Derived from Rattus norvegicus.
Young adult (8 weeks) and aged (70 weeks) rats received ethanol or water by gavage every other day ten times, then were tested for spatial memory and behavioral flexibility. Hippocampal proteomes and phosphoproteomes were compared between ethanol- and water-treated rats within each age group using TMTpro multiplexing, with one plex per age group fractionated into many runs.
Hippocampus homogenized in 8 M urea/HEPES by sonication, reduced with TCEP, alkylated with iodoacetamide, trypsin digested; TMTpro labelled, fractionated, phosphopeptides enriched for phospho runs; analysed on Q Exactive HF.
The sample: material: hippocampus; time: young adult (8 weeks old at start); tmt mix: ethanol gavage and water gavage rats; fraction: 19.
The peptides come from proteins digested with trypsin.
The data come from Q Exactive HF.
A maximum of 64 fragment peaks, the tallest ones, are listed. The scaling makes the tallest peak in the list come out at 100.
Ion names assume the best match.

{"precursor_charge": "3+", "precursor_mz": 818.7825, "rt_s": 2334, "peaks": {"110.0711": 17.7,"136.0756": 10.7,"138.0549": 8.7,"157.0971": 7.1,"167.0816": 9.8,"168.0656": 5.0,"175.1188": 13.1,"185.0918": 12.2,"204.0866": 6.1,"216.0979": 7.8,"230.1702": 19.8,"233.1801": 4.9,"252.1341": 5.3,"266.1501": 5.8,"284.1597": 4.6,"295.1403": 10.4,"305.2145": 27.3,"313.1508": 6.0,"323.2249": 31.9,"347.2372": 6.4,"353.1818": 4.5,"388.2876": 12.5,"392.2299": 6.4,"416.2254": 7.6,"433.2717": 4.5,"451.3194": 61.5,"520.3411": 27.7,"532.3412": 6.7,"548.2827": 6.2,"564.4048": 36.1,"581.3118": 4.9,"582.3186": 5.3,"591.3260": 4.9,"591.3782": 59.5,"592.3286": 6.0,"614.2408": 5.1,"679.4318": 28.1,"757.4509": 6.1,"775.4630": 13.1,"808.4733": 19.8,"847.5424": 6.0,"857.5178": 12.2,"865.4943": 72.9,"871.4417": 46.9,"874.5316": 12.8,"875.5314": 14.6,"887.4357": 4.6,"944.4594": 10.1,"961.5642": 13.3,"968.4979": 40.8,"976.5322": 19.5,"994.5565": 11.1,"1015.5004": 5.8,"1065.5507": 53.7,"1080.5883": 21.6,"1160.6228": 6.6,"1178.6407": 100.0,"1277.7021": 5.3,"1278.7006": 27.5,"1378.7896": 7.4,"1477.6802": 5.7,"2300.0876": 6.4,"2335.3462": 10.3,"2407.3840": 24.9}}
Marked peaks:
  451.3194 y1+
  564.4048 y2+
  679.4318 y3+
  808.4733 y4+
  865.4943 y5+
  1080.5883 y7+
  520.3411 b2+
  591.3782 b3+
  775.4630 b5+
  874.5316 b6+
  961.5642 b7+
  1277.7021 b10+
  976.5322 y6-NH3+
  757.4509 b5-H2O+
  266.1501 int. PSV-H2O
  284.1597 int. PSV
  295.1403 int. TNP-H2O
  313.1508 int. TNP
  614.2408 int. PSQGED
  305.2145 tag ion
Peptide: SK[TMTpro]APSVSTTNPSQGEDLK[TMTpro]
Conf.: 99%
Also possible: none close
Formula: C92[13C]14H178N24[15N]4O37; Monoisotopic mass: 2453.3259 Da; Cleavages seen: 12 of 17; From protein: Neural cell adhesion molecule 1 (Ncam1, A0A8I6ACD2); Taxon: Rattus norvegicus; Measured neutral mass: 2453.326 Da